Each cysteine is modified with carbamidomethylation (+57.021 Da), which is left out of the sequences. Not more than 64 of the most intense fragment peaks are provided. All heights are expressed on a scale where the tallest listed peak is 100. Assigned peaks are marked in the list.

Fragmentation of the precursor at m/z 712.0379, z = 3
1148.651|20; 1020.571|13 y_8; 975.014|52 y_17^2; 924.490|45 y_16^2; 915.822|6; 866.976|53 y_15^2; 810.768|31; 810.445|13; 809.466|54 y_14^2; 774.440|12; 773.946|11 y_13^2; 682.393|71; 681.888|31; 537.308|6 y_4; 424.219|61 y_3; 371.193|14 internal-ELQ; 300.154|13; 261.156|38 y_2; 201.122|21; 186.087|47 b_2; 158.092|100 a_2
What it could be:
- NATDN(deam)AGDLIKELQLIYNK, very strong, 98%
Modifications: deamidation on N5; Elemental formula: C93H152N24O33; Theoretical neutral mass: 2133.0954 Da; Matched intensity: 70%; Bonds covered: 9 of 18; From protein: ATP synthase gamma chain (atpG, Q88BX3); Protein's organism: Pseudomonas putida; Observed mass: 2133.092 Da; Residues whose order the peaks leave open: N1-A2, G7-K11, E12-L15, N18-K19

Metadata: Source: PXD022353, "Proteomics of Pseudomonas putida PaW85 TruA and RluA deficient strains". Source organism: Pseudomonas putida KT2440. Conditions of this sample: strain: PaW85 (KT2440 isogenic); material: whole cells; genotype: rluA deletion; medium: M9 glucose + casamino acids; time: mid-log phase. enzyme=trypsin. The spectra were recorded on LTQ Orbitrap XL.